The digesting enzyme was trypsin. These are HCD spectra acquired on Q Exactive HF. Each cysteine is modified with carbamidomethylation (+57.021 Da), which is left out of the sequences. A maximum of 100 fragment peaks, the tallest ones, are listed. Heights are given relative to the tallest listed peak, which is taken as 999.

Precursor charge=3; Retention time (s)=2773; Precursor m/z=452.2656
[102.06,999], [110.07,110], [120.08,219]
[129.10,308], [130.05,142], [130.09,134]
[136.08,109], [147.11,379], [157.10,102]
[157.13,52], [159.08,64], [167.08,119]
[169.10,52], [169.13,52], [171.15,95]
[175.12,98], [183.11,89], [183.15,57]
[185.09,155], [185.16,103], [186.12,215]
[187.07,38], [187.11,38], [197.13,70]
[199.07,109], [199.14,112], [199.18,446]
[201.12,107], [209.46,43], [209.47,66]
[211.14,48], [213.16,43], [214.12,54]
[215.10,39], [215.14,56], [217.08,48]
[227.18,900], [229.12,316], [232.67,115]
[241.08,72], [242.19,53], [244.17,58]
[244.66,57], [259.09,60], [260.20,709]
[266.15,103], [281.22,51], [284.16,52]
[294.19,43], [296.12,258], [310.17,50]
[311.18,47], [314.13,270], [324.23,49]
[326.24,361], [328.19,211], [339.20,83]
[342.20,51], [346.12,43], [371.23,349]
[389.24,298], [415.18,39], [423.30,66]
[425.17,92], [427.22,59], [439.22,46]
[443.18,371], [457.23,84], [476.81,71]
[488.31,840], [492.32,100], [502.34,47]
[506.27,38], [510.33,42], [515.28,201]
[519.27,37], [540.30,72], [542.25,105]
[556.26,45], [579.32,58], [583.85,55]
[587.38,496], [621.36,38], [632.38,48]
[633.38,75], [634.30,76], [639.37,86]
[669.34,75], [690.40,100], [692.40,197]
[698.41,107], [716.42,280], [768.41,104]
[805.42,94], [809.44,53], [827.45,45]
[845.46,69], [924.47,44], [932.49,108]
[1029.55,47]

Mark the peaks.
102.06 -> immonium E, 129.10 -> y1-H2O+, 130.09 -> y1-NH3+, 147.11 -> y1+, 157.10 -> int. PS-CO, 167.08 -> int. PS-H2O, 169.13 -> int. VP-CO, 171.15 -> int. VV-CO, 185.09 -> int. PS, 185.16 -> int. LV-CO, 197.13 -> int. VP, 199.07 -> int. SE-H2O, 199.14 -> int. VV, 199.18 -> a2+, 201.12 -> int. EV-CO, 213.16 -> int. LV, 217.08 -> int. SE, 227.18 -> b2+, 229.12 -> int. EV, 241.08 -> int. EE-H2O, 242.19 -> y2-H2O+, 244.66 -> y4++, 259.09 -> int. EE, 260.20 -> y2+, 266.15 -> int. VPS-H2O, 284.16 -> int. VPS, 294.19 -> y5++, 296.12 -> int. PSE-H2O, 310.17 -> int. EVV-H2O, 314.13 -> int. PSE, 326.24 -> b3+, 328.19 -> int. EVV, 342.20 -> int. VEI, 346.12 -> int. SEE, 371.23 -> y3-H2O+, 389.24 -> y3+, 423.30 -> b4+, 443.18 -> int. PSEE, 457.23 -> int. EEVV, 488.31 -> y4+, 492.32 -> b5-H2O+, 506.27 -> y9-H2O++, 510.33 -> b5+, 515.28 -> y9++, 542.25 -> int. PSEEV, 587.38 -> y5+, 639.37 -> b6+, 698.41 -> y6-H2O+, 716.42 -> y6+, 768.41 -> b7+, 827.45 -> y7-H2O+, 845.46 -> y7+, 932.49 -> y8+, 1029.55 -> y9+

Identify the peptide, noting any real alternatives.
* ILVPSEEVVEIK | 99%

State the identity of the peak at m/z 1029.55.
m/z 1029.55 corresponds to y9+, i.e. the last 9 residues (PSEEVVEIK), charge 1+.

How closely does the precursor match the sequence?
Expected m/z 452.2658; deviation -0.4 ppm.

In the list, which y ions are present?
y1, y2, y3, y4, y5, y6, y7, y8 and y9.